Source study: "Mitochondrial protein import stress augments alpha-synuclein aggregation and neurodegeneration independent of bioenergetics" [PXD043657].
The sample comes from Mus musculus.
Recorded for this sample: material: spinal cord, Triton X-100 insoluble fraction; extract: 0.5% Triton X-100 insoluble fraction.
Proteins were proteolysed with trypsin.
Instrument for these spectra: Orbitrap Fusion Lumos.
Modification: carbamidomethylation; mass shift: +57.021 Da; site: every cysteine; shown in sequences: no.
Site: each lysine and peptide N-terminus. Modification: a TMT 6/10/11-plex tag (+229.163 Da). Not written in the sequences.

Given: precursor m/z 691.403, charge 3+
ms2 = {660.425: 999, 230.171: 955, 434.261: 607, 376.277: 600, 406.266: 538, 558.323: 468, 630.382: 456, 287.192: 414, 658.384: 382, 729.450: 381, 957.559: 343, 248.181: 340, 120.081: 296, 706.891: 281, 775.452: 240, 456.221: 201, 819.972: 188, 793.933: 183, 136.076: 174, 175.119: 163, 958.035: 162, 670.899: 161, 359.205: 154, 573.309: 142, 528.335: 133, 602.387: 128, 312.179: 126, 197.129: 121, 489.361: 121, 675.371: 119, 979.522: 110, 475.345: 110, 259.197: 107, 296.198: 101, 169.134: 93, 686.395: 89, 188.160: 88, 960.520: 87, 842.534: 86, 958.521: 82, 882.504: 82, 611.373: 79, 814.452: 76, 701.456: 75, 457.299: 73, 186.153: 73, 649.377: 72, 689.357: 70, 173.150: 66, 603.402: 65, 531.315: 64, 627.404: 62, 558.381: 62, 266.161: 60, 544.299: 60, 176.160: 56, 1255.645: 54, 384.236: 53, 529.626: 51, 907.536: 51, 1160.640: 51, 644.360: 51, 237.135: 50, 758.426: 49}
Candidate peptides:
1) GFPVVLDSPRDGNLK - 99%
Modified residues: only the fixed ones | Calculated monoisotopic mass: 2071.1832 Da | Backbone bonds with an ion: 12 of 14 | Source protein: Protein-arginine deiminase type-2 (Padi2, Q08642) | Protein's organism: Mus musculus | Observed mass: 2071.187 Da
Peak labels: immonium F 120.08; internal-PV-CO 169.13; internal-PV 197.13; intact tag 230.17; a1 259.20; b1 287.19; internal-PVV 296.20; y1 376.28; a2 406.27; b2 434.26; internal-DSPR 456.22; y2 489.36; b3 531.32; y8^2+ 558.32; a4 602.39; y3 603.40; b4 630.38; b10^2+ 649.38; y4 660.43; a5 701.46; b11^2+ 706.89; b5 729.45; y5-NH3 758.43; y5 775.45; y13^2+ 819.97; b6 842.53; b7 957.56